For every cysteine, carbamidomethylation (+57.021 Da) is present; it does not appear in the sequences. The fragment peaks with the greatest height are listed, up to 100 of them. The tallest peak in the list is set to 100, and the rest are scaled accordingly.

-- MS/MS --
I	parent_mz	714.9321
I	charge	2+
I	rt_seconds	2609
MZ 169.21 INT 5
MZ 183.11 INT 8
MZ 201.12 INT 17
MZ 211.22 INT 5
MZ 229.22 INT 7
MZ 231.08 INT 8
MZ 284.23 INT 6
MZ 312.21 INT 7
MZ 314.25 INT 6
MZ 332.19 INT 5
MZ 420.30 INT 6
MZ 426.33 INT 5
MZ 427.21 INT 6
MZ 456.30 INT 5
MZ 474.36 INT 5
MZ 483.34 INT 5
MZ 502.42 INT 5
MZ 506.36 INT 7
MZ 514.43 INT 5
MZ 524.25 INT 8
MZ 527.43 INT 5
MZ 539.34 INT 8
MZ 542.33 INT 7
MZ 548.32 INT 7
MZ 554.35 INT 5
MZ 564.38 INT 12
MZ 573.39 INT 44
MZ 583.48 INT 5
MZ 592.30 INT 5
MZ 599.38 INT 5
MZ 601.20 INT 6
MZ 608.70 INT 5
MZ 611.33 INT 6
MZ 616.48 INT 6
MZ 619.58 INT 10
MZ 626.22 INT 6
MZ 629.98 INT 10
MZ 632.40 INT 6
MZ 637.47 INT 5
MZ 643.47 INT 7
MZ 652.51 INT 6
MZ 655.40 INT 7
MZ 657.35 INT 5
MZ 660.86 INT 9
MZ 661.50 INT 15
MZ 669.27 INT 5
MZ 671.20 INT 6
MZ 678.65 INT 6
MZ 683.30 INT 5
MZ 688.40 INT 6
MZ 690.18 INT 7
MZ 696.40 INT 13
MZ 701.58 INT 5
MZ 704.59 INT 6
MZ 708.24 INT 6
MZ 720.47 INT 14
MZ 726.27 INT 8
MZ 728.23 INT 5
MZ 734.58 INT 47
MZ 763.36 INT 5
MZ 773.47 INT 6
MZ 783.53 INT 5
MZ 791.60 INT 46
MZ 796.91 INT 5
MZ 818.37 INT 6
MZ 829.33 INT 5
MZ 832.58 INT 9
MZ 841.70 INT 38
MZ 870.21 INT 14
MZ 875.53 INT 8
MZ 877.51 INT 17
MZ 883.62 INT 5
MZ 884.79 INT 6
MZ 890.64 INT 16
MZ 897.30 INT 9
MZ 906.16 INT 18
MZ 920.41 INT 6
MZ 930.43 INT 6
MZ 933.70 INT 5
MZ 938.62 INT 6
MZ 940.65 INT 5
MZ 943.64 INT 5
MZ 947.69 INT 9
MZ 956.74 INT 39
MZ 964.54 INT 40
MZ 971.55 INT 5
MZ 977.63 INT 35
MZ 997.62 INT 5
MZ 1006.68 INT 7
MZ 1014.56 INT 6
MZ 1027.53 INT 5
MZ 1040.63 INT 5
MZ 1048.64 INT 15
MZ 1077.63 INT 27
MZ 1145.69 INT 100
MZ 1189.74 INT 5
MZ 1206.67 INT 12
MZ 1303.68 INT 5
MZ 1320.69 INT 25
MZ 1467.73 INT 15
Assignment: GIIPASVATLFAIR (0.99)
Monoisotopic mass: 1427.8500 Da
Mass error: -0.3 ppm
Explained intensity: 30%
Cleavages seen: 9 of 13
Neutral mass: 1427.850 Da
Assignments: 506.36 is y4, 619.58 is y5, 720.47 is y6, 791.60 is y7, 890.64 is y8, 977.63 is y9, 1048.64 is y10, 1145.69 is y11, 573.39 is y11++, 629.98 is y12++, 284.23 is b3, 539.34 is b6, 773.47 is y7-H2O, 564.38 is y11-H2O++

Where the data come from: Experimental condition: run type: fraction series; organism: Candidatus Nanohaloarchaeum antarcticus with Halorubrum lacusprofundi (enrichment co-culture); material: cells (whole cell protein extract); extract: SDS-PAGE gel slice, in-gel trypsin digest; fraction: gel slice below 52 kDa. Digestion was done with trypsin. Spectra were acquired on Orbitrap Fusion Lumos. Fragment masses are of low resolution, good to about 0.5 m/z.